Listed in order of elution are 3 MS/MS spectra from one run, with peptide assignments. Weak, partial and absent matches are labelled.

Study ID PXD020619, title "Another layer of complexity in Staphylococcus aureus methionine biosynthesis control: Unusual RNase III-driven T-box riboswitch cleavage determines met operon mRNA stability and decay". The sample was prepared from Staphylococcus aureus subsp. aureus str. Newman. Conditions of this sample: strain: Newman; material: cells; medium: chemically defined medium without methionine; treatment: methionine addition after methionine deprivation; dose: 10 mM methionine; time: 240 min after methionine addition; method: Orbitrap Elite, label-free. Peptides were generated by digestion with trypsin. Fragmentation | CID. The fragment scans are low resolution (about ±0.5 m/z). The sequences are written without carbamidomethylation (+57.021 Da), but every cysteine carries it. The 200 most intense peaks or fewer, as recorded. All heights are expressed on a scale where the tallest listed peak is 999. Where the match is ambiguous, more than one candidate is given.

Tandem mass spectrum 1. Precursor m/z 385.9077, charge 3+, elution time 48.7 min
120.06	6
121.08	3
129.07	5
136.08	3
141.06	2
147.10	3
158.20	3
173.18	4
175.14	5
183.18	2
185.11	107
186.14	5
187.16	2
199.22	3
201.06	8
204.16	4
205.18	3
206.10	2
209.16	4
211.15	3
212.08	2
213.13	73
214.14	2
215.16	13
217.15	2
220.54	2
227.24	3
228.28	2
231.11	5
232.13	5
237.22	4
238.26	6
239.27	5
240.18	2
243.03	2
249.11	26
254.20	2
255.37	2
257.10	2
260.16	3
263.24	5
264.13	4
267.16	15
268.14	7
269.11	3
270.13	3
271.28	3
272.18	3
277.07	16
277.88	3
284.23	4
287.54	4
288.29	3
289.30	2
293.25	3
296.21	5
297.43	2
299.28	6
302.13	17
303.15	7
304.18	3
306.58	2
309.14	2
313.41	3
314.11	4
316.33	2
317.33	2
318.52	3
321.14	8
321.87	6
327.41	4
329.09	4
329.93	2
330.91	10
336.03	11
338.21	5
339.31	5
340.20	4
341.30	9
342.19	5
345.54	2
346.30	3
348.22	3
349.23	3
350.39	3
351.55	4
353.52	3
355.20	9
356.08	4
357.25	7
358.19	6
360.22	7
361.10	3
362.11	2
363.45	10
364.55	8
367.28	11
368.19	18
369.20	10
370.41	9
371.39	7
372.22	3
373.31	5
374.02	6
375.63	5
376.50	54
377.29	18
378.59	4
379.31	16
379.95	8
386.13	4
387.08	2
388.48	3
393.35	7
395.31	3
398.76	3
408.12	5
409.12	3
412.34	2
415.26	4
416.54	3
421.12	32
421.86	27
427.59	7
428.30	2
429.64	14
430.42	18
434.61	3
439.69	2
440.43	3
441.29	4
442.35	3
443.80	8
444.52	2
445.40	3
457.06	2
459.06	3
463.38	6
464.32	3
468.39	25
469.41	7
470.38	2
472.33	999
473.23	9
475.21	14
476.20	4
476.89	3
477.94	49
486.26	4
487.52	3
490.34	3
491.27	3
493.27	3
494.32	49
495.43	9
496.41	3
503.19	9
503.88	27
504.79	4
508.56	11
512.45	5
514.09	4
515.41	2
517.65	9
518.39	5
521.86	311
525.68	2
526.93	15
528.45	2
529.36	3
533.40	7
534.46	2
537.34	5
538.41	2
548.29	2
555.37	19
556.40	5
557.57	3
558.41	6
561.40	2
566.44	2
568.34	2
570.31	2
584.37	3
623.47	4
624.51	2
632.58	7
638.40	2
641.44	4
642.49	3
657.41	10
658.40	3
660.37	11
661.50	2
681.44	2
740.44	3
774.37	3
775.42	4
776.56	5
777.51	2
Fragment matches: 472.33: y10²⁺, 521.86: y11²⁺ +V, 213.13: b2 +IV, 185.11: a2
Matches:
1) IVGLIGKN[+0.9840]GVGK [leaning]

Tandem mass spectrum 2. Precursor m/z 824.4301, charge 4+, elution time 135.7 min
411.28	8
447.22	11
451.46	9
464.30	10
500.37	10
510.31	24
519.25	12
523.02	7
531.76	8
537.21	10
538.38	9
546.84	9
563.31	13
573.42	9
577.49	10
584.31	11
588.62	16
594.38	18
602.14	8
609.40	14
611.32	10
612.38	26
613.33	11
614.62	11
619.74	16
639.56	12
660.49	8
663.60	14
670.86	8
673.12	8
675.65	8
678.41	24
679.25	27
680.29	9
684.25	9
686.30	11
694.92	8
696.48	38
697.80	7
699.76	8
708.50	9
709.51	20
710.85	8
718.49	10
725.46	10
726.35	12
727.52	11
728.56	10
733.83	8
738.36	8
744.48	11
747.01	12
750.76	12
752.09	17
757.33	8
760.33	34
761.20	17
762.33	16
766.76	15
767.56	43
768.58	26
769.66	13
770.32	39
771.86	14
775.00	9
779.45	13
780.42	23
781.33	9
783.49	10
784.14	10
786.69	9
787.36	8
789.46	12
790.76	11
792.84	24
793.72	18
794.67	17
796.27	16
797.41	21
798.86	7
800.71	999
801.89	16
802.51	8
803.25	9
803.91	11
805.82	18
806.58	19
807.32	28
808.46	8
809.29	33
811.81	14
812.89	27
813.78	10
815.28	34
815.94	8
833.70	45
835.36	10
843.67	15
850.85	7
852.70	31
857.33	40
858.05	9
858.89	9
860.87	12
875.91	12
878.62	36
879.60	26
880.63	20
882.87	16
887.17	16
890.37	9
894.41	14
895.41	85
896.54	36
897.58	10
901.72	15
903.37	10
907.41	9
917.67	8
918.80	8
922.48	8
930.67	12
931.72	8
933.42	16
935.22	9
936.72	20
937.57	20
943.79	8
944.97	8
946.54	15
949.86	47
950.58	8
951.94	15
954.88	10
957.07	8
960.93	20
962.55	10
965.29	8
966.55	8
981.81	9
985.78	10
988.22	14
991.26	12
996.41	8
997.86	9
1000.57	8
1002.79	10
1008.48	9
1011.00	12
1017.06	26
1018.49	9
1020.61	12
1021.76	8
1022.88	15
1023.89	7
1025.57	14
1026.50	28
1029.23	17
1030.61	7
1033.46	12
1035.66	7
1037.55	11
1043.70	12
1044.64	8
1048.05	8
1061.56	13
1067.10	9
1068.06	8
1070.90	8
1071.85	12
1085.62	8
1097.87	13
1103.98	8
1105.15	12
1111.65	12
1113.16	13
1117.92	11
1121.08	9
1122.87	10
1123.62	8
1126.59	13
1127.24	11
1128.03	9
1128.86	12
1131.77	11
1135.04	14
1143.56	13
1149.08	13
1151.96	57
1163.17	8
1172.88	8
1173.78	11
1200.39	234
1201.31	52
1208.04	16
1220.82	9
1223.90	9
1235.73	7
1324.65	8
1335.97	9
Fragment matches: 510.31: y4, 696.48: y6 +SV, 767.56: y7 +A, 1151.96: y21²⁺, 1200.39: y22²⁺ +P, 800.71: y22³⁺, 895.41: y25³⁺ +NAV, 612.38: b5, 797.41: b7 +NA, 780.42: b7-NH3, 878.62: b8-H2O, 613.33: b5 isotope, 768.58: y7 isotope, 781.33: b7-NH3 isotope, 879.60: b8-H2O isotope
Matches:
1) AFDN[+0.9840]YNAVPPATGIVHQVNLEYLASVVHVR [tentative]
2) AFDNYN[+0.9840]AVPPATGIVHQVNLEYLASVVHVR [doubtful]
3) AFDNYNAVPPATGIVHQVN[+0.9840]LEYLASVVHVR [doubtful]
The peaks do not settle the modification site.
Protein match: Aconitate hydratase A (acnA, P63433); Residues: 166-195

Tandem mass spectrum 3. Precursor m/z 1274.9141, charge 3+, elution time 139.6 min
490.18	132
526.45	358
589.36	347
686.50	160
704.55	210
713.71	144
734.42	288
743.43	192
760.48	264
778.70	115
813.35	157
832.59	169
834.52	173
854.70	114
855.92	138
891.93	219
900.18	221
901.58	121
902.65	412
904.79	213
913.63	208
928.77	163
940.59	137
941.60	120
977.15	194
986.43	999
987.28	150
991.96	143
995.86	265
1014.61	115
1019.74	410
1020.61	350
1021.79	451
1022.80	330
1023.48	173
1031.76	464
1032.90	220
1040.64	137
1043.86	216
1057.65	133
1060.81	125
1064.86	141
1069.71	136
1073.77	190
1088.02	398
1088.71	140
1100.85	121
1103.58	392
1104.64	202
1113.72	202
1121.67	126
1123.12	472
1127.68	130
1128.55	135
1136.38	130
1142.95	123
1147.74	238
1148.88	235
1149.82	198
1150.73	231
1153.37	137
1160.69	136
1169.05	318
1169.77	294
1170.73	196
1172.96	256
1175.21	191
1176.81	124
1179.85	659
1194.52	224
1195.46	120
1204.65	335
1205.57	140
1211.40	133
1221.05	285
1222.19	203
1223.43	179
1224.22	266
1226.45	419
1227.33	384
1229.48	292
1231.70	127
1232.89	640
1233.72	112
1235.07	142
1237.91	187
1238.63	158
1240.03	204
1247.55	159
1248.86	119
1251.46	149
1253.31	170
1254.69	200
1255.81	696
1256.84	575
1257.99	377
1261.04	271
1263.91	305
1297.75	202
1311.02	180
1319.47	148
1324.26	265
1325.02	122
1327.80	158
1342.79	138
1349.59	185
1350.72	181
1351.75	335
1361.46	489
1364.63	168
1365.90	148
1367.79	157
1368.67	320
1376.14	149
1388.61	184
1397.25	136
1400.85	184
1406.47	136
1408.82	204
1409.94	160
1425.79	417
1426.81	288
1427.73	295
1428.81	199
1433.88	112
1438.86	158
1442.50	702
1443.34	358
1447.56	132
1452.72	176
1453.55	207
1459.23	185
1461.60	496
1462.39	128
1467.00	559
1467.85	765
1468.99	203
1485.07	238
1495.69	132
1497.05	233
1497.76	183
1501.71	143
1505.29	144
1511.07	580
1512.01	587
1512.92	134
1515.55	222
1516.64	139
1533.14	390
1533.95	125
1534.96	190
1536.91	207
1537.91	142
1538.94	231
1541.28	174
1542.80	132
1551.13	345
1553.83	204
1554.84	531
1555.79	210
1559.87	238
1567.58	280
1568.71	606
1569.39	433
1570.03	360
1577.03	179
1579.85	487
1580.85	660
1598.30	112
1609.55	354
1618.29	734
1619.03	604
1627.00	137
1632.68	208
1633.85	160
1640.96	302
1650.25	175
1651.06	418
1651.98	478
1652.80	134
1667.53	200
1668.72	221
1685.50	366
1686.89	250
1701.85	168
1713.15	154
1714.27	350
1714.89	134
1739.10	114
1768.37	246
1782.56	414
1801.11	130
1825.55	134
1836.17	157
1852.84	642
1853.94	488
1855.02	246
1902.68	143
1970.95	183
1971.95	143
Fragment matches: 526.45: y5, 760.48: y7 +SF, 902.65: y9 +AA, 1031.76: y10 +E, 1255.81: y12 +SH, 1368.67: y13 +I, 1425.79: y14 +G, 1554.84: y15 +E, 900.18: y17²⁺ +LM, 1970.95: y19 +GD, 986.43: y19²⁺, 1043.86: y20²⁺ +D, 1442.50: y27²⁺, 1511.07: y28²⁺ +H, 1667.53: y31²⁺ +VVD, 589.36: b5, 940.59: b8 +VDH, 1103.58: b9 +Y, 1204.65: b10 +T, 1367.79: b11 +Y, 1467.00: b12 +V, 1579.85: b13 +L, 1651.06: b14 +A, 1852.84: b16 +SD, 1069.71: b19²⁺ +GDL, 1461.60: b26²⁺, 1497.05: b27²⁺ +A, 1032.90: y10 isotope, 1104.64: b9 isotope, 1205.57: b10 isotope, 1256.84: y12 isotope, 1426.81: y14 isotope, 1555.79: y15 isotope, 1651.98: b14 isotope, 1853.94: b16 isotope, 1971.95: y19 isotope
Matches:
1) [+26.0157]-EGYNVVDHYTYVLASDGDLMEGISHEAASFAGHNK [leaning]